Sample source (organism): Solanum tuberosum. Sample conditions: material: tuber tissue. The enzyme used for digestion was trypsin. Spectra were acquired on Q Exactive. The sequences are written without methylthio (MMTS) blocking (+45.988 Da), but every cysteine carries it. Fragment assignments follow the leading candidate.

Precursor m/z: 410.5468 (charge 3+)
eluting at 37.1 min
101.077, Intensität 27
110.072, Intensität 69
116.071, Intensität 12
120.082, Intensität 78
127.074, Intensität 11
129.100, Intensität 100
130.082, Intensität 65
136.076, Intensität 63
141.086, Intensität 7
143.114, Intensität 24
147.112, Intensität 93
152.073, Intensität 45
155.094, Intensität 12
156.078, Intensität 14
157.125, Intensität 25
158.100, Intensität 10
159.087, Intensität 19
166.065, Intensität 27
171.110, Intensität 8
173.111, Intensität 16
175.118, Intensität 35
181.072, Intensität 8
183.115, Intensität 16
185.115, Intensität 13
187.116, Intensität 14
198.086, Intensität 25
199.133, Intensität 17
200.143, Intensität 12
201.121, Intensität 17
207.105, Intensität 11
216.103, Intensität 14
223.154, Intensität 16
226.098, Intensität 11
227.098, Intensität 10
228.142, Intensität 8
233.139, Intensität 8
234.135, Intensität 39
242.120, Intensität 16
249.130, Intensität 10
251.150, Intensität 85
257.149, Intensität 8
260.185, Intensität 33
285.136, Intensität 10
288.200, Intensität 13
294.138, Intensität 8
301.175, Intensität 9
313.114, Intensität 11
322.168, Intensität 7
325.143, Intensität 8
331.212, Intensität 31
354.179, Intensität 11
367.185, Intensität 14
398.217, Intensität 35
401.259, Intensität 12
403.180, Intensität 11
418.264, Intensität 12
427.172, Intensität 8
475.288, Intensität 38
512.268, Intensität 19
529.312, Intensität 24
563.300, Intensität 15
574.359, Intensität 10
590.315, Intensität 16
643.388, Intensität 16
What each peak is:
  147.11 y1 +K
  418.26 y4 +SAI
  475.29 y5 +G
  590.32 y6 +D
  251.15 b2 +LH
  398.22 b3 +F
  512.27 b4 +N
  201.12 y4-17^2
  233.14 b2-18
  223.15 a2
  110.07 H immonium
  120.08 F immonium
Leading candidate: LHFNQDGSAIK
Probability correct: 0.99
Other candidates: -
Precursor error: -1.2 ppm
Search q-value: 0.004
Neutral mass: 1228.619 Da
Order taken from the database: L1-H2, S8-I10